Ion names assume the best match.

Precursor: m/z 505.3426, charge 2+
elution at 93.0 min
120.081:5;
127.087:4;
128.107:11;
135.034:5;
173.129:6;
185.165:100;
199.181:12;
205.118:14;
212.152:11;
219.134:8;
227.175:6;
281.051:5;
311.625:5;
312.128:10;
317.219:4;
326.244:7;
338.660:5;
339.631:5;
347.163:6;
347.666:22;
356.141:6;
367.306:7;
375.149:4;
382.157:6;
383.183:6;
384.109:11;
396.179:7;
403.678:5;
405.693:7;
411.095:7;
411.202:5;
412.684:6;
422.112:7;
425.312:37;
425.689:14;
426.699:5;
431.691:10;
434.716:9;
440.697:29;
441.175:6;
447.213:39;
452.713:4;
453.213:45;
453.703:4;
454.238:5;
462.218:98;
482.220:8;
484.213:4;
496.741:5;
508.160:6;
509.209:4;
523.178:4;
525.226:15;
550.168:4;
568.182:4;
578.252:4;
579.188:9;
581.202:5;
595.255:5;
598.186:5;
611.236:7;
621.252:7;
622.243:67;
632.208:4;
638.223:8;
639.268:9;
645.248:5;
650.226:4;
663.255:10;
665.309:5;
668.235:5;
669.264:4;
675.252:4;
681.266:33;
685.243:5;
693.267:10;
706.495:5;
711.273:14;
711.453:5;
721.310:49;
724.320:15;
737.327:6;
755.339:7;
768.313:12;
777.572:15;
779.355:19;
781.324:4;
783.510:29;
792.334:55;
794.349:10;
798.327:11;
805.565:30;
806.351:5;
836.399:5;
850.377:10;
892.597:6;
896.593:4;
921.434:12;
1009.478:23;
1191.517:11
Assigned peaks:
205.118	y2 +SV
783.510	y7
896.593	y8 +L
227.175	b2 +IL
706.495	b6
805.565	b7 +V
892.597	b8 +S
199.181	a2
777.572	a7
Candidate sequences:
- ILIRPLVSV 90%
Molecular formula: C48H88N12O11; Calculated monoisotopic mass: 1008.6696 Da; Precursor error: +1.1 ppm; Matched intensity: 10%; Backbone bonds with an ion: 5 of 8; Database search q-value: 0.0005; Protein: Iron-sulfur clusters transporter ABCB7, mitochondrial (ABCB7, O75027); Protein's organism: Homo sapiens; Precursor neutral mass: 1008.671 Da

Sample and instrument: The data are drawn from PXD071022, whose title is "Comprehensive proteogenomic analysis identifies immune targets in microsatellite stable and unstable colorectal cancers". The biological material was derived from Homo sapiens. Sample conditions: material: primary tumor tissue (rectum); clinical group: rectum adenocarcinoma; extract: HLA class I peptides (W6/32 immunoprecipitation). Prep note: protease digestion skipped. Mass spectrometer used: Orbitrap Ascend.